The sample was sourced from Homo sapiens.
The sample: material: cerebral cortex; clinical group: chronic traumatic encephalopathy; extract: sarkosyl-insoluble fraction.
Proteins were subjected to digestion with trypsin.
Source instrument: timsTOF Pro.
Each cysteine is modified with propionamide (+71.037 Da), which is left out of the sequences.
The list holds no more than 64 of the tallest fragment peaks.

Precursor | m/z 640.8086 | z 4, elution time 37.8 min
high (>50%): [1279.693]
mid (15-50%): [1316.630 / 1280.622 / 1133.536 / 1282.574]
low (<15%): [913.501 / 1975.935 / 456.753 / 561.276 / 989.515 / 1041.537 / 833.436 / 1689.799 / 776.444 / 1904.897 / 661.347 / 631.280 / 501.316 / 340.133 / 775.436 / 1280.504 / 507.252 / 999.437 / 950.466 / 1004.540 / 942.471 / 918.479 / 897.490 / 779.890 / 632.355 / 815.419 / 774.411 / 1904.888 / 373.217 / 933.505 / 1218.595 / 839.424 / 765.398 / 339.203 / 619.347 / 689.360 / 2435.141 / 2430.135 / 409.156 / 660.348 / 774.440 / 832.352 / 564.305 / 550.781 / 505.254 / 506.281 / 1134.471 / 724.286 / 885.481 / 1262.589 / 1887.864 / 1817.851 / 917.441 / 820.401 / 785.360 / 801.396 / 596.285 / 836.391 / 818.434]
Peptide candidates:
- EPMNLASQMNKPGMQESADKPTR: probable, 90%
PTMs: none; Formula: C104H174N32O37S3; Calculated monoisotopic mass: 2559.1880 Da; Cleavages seen: 9 of 22; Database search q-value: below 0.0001; Precursor neutral mass: 2559.205 Da
Ion assignments: 373.217 -> y3; 501.316 -> y4; 774.411 -> y7; 1316.630 -> y12; 779.890 -> y14^2+; 1689.799 -> y15; 1817.851 -> y16; 1904.897 -> y17; 1975.935 -> y18; 507.252 -> y9-18^2+; 836.391 -> y15-18^2+; 1887.864 -> y17-17; 340.133 -> b3-18